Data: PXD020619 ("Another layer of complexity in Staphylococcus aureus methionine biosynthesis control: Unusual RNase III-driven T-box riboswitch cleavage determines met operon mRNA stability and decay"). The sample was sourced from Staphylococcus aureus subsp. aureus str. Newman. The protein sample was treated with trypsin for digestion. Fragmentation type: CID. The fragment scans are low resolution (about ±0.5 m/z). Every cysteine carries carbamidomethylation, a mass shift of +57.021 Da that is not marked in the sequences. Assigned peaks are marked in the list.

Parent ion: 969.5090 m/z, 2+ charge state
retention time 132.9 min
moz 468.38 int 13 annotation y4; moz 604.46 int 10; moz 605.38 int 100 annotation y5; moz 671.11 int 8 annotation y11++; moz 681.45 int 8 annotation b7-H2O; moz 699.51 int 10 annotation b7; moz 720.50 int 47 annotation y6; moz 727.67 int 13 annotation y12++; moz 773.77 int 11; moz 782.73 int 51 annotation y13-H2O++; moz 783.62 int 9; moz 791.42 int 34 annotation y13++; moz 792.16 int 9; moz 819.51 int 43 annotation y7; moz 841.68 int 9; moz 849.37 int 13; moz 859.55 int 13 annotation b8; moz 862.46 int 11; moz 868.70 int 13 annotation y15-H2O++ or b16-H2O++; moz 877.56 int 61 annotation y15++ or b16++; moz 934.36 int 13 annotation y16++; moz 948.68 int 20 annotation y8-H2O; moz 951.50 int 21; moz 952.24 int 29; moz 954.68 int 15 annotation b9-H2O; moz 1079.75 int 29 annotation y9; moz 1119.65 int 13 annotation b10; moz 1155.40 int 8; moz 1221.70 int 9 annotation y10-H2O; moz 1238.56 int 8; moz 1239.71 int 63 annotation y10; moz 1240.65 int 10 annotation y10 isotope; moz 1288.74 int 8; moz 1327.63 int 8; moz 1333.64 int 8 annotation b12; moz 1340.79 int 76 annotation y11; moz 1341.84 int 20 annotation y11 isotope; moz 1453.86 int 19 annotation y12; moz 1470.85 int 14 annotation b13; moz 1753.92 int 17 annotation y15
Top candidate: AIGDQLTCIFVDHGLLR(+10.01) (0.99)
Calculated monoisotopic mass: 1937.0068 Da | Share of listed intensity explained: 83% | From protein: GMP synthase [glutamine-hydrolyzing] (guaA, A6QE71) | Location: 241-257 | Measured neutral mass: 1937.003 Da | Order taken from the database: G3-D4, I9-F10, G14-R17